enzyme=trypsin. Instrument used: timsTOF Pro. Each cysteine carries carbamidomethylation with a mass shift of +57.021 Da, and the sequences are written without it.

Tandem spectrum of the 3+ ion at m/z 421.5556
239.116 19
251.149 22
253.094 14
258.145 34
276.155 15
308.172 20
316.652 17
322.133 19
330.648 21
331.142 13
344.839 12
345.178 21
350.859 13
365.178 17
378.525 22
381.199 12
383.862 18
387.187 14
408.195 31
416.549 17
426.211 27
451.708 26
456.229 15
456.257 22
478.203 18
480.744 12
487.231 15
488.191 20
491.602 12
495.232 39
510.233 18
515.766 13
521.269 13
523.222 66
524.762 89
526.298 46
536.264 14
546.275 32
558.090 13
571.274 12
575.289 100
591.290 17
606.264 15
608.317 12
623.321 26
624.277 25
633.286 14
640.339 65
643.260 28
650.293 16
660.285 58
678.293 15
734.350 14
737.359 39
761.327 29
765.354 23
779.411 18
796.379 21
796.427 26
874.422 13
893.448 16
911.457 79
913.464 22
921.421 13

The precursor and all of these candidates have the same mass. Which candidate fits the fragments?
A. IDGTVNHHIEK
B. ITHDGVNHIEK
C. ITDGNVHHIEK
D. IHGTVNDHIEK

B

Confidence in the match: 99%
Assignments: 258.145: y2-H2O, 276.155: y2, 383.862: y10+++, 456.229: y8++, 515.766: y9-H2O++, 524.762: y9++, 526.298: y4, 575.289: y10++, 623.321: b6, 640.339: y5, 737.359: b7, 779.411: y7-NH3, 796.427: y7, 874.422: b8, 893.448: y8-H2O, 911.457: y8